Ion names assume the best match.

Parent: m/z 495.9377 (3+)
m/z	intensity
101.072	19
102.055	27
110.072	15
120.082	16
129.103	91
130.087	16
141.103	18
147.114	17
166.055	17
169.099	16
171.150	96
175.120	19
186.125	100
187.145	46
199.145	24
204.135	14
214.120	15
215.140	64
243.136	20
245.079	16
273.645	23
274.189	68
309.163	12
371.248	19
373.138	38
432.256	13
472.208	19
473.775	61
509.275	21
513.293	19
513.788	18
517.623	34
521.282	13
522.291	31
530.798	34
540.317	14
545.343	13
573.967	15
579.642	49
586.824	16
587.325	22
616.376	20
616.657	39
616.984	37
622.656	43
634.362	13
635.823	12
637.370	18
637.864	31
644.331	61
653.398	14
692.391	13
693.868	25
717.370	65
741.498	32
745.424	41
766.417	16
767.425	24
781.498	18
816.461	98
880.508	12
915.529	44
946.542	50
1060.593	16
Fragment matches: 175.120 [y1 +R], 432.256 [y3 +KE], 545.343 [y4 +L], 616.376 [y5 +A], 745.424 [y6 +E], 816.461 [y7 +A], 915.529 [y8 +V], 522.291 [y9++ +Q], 586.824 [y10++ +E], 644.331 [y11++ +D], 693.868 [y12++ +V], 199.145 [b2 +VV], 513.293 [y9-H2O++], 513.788 [y9-NH3++], 635.823 [y11-NH3++], 171.150 [a2], 373.138 [internal-DEQ], 472.208 [internal-VDEQ], 101.072 [immonium Q], 102.055 [immonium E], 587.325 [y10++ M+1]
Suggested sequence: VVDEQVAEALKER - almost certain
Modifications: none; Monoisotopic mass: 1484.7835 Da; Matched intensity: 34%; Cleavages seen: 11 of 12; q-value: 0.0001; Protein: Bifunctional purine biosynthesis protein PurH (purH, A0A8S0VWK8); Residues: 310-322; Protein's organism: Acididesulfobacillus acetoxydans; Observed mass: 1484.791 Da; Order not shown by the fragments: K11-E12

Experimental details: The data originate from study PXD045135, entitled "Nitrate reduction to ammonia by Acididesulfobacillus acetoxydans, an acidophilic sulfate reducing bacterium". The sample was taken from Acididesulfobacillus acetoxydans. Sample details: strain: DSM 29876; material: cells; medium: anoxic basal medium with glycerol and yeast extract; time: mid-exponential phase; treatment: sulfate as electron acceptor (20 mM sulfate). For digestion, trypsin was used. Instrument and fragmentation method: Orbitrap Exploris 480, HCD.